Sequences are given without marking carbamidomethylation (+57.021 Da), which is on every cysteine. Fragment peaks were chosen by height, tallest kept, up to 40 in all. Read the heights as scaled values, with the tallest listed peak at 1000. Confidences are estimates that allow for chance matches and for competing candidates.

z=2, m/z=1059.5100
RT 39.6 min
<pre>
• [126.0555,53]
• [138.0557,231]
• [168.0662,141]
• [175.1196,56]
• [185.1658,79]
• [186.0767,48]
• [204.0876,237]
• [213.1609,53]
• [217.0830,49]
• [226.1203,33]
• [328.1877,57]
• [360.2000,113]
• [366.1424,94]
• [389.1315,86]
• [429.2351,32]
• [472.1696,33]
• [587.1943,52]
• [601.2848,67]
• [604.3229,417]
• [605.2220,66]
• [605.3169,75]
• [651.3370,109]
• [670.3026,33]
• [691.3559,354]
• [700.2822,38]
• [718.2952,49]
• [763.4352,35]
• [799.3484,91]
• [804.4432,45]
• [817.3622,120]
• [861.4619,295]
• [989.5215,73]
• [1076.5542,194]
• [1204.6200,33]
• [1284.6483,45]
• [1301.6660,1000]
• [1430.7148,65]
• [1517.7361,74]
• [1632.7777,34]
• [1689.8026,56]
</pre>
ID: LVDTGDSEPQSQGLSPFGQR
Assignment confidence: near certain, 99%
Close rivals: nothing close
Mods: none; Chemical formula: C89H140N26O34; Calculated monoisotopic mass: 2117.0025 Da; Matched intensity: 76%; Protein: Dipeptidase 1 (DPEP1, P16444); Organism: Homo sapiens
Fragment assignments: y12 (1301.6660); y5 (604.3229); y6 (691.3559); y8 (861.4619); y10 (1076.5542); b8 (817.3622); y3 (360.2000); y12++ (651.3370); b8-H2O (799.3484); internal-DTGD (389.1315); a2 (185.1658); y14 (1517.7361); y9 (989.5215); b6 (601.2848); y13 (1430.7148); b3 (328.1877); y16 (1689.8026); y1 (175.1196); b2 (213.1609); internal-DT (217.0830); y7 (804.4432); y12-NH3 (1284.6483); y15 (1632.7777); internal-PQ (226.1203); b7-H2O (670.3026); y11 (1204.6200); b4 (429.2351)

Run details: The sample was obtained from Homo sapiens. Acquired with HCD fragmentation.